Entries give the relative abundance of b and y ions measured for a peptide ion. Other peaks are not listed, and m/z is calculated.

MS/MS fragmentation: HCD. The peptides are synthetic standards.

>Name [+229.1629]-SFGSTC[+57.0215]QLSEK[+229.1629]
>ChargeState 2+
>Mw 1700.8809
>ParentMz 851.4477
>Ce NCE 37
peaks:
317.202/60.99 [b1]
376.276/100.00 [y1]
464.271/23.00 [b2]
505.318/32.01 [y2]
521.292/25.00 [b3]
592.350/70.02 [y3]
608.324/22.00 [b4]
705.434/29.00 [y4]
709.372/14.00 [b5]
869.402/24.00 [b6]
993.524/23.00 [y6]
997.461/64.01 [b7]
1094.571/14.00 [y7]
1110.545/27.00 [b8]
1197.577/14.00 [b9]
1238.625/18.01 [y9]
1326.620/17.00 [b10]
$$$$

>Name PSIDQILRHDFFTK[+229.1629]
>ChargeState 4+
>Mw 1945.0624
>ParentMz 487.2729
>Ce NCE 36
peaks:
185.092/13.00 [b2]
239.165/3.00 [y2^2]
298.176/3.00 [b3]
376.276/62.99 [y1]
392.544/15.00 [b10^3]
413.203/13.00 [b4]
441.567/2.00 [b11^3]
462.269/3.00 [b8^2]
477.323/100.00 [y2]
530.799/5.00 [b9^2]
541.262/8.00 [b5]
588.312/50.00 [b10^2]
590.327/6.00 [y7^2]
624.392/37.01 [y3]
646.869/12.00 [y8^2]
654.346/4.00 [b6]
661.846/7.00 [b11^2]
703.411/8.00 [y9^2]
767.430/6.00 [b7]
771.460/10.00 [y4]
824.954/12.00 [y11^2]
886.487/2.00 [y5]
923.531/4.00 [b8]
$$$$

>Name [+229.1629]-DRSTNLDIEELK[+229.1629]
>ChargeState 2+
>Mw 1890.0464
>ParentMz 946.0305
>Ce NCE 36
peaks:
345.197/11.00 [b1]
376.276/66.99 [y1]
489.360/40.99 [y2]
501.298/11.00 [b2]
516.270/7.00 [b7^2]
618.402/21.00 [y3]
637.333/4.00 [b9^2]
701.854/10.00 [b10^2]
747.445/13.00 [y4]
758.396/6.00 [b11^2]
773.936/60.01 [y11^2]
803.421/6.00 [b5]
860.529/62.99 [y5]
916.505/17.00 [b6]
975.556/12.00 [y6]
1031.532/100.00 [b7]
1088.640/5.00 [y7]
1144.616/5.00 [b8]
1202.683/5.00 [y8]
1273.659/16.00 [b9]
1303.731/5.00 [y9]
1390.763/10.00 [y10]
1402.701/21.00 [b10]
1515.785/3.00 [b11]
$$$$

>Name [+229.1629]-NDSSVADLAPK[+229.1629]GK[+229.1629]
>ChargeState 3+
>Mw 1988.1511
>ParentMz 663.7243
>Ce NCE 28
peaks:
344.213/4.00 [b1]
376.276/3.00 [y1]
433.297/7.00 [y2]
444.308/74.02 [y4^2]
459.240/17.00 [b2]
479.826/22.00 [y5^2]
536.368/100.00 [y6^2]
546.272/3.00 [b3]
593.882/4.00 [y7^2]
629.400/6.00 [y8^2]
633.304/6.00 [b4]
678.934/3.00 [y9^2]
722.450/3.00 [y10^2]
732.373/4.00 [b5]
765.966/17.00 [y11^2]
778.938/4.00 [b11^2]
790.555/2.00 [y3]
803.410/3.00 [b6]
807.449/2.00 [b12^2]
823.480/3.00 [y12^2]
887.608/18.99 [y4]
918.437/33.01 [b7]
958.645/3.00 [y5]
1031.521/5.00 [b8]
1102.558/10.00 [b9]
$$$$

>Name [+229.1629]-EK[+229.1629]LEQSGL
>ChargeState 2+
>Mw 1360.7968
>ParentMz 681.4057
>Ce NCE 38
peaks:
132.102/6.00 [y1]
189.123/7.00 [y2]
276.155/4.00 [y3]
359.213/17.00 [b1]
404.214/3.00 [y4]
479.802/99.02 [b4^2]
543.832/100.00 [b5^2]
587.348/62.99 [b6^2]
615.858/50.00 [b7^2]
716.471/8.00 [b2]
829.555/5.00 [b3]
958.597/12.00 [b4]
1003.599/10.00 [y7]
1086.656/5.00 [b5]
$$$$

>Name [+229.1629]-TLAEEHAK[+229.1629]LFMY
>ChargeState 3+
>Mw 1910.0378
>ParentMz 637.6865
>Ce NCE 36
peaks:
182.081/3.57 [y1]
313.122/3.57 [y2]
331.218/7.14 [b1]
444.302/10.72 [b2]
455.745/60.70 [b6^2]
491.264/26.19 [b7^2]
515.339/23.81 [b3]
569.818/3.57 [y7^2]
644.382/58.34 [b4]
669.893/15.48 [b8^2]
726.435/7.14 [b9^2]
773.424/100.00 [b5]
799.969/7.14 [b10^2]
910.483/4.76 [b6]
930.532/20.25 [y5]
981.520/3.57 [b7]
1001.569/26.19 [y6]
1138.628/3.57 [y7]
1267.671/1.19 [y8]
$$$$

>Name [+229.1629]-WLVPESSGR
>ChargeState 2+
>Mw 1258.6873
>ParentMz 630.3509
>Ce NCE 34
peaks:
175.119/22.00 [y1]
232.140/6.00 [y2]
319.172/6.00 [y3]
406.204/52.00 [y4]
416.250/52.00 [b1]
529.334/66.02 [b2]
628.402/100.00 [b3]
632.300/66.99 [y6]
731.368/27.00 [y7]
844.452/45.00 [y8]
854.497/23.00 [b5]
941.529/6.00 [b6]
1028.561/3.00 [b7]
$$$$

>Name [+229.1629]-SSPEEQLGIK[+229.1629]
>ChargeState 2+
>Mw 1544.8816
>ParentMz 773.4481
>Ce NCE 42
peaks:
317.202/100.00 [b1]
376.276/98.00 [y1]
404.234/99.02 [b2]
489.360/30.00 [y2]
501.287/1.00 [b3]
546.381/99.02 [y3]
630.330/58.98 [b4]
659.465/47.00 [y4]
759.372/77.98 [b5]
787.524/14.00 [y5]
887.431/70.02 [b6]
916.567/14.00 [y6]
1000.515/21.00 [b7]
1045.609/4.00 [y7]
1057.536/34.01 [b8]
1142.662/20.00 [y8]
1170.620/5.00 [b9]
1229.694/5.00 [y9]
$$$$